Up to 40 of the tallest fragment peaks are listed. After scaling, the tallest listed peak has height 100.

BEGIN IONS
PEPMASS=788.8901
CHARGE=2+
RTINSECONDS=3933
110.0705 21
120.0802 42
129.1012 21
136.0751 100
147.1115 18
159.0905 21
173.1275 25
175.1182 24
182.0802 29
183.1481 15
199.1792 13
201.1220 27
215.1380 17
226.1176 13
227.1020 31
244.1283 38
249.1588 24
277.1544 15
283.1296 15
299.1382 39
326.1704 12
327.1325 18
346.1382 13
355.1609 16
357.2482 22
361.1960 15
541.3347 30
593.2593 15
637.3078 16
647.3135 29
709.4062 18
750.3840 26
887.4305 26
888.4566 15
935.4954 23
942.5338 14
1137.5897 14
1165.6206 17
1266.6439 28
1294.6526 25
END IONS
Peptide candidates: {"YYILRPEVMETY": 0.99}
Calculated monoisotopic mass: 1575.7643 Da | Error: +0.8 ppm | Share of listed intensity explained: 31% | Cleavages seen: 6 of 11 | Organism: Homo sapiens | Neutral mass: 1575.766 Da
Ions assigned:
136.0751  immonium Y
182.0802  y1
283.1296  y2
299.1382  a2
326.1704  internal PEV
327.1325  b2
709.4062  b5
935.4954  b7
1165.6206  b9
1294.6526  b10

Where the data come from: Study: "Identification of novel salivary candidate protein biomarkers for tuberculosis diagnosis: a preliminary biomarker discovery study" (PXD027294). Organism of origin: Homo sapiens. Salivary proteins methanol/chloroform precipitated, FASP trypsin digestion, C18 desalting; nanoLC C18 (60 min 6-40% acetonitrile gradient) on Q Exactive Orbitrap, top-10 data-dependent acquisition, positive mode. Recorded for this sample: material: saliva. The protein sample was treated with trypsin for digestion. These are HCD spectra acquired on Q Exactive.